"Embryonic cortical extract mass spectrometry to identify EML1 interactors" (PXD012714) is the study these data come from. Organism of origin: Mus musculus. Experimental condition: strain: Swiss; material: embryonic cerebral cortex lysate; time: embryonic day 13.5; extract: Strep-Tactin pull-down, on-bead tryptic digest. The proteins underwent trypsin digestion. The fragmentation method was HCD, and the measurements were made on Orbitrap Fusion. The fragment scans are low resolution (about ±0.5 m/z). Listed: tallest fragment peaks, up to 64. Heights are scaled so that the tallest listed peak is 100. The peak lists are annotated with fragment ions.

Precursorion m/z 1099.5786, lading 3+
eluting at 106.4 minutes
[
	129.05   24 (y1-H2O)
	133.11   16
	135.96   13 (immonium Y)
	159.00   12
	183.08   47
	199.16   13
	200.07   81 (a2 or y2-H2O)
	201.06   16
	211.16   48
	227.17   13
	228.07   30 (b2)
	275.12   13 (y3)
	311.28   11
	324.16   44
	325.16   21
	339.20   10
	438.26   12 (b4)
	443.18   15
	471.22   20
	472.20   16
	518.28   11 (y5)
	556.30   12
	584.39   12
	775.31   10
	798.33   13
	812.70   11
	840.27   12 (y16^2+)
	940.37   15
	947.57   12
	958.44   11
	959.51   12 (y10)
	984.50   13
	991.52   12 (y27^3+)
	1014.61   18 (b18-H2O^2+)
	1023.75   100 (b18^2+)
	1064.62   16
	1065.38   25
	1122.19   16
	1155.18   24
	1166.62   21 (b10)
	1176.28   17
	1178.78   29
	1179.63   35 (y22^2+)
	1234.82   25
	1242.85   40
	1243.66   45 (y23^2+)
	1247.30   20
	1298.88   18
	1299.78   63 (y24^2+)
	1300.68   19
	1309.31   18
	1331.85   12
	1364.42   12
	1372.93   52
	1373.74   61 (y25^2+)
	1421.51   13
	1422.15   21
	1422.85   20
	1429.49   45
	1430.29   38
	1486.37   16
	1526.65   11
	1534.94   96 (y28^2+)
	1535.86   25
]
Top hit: NIPLLFLQNITGFM(+15.99)VGRDYEAEGIAKDGAK, fairly confident, 90%
Formula: C148H234N38O45S | Calculated monoisotopic mass: 3295.6911 Da | Mass error: +6.9 ppm | Share of listed intensity explained: 41% | Bonds covered: 13 of 29 | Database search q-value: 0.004 | Precursor neutral mass: 3295.714 Da | Order not fixed by the main ion series: N1-I2, N9-I10, T11-M14, V15-D18, Y19-E20, A21-A25, K26-D27, G28-K30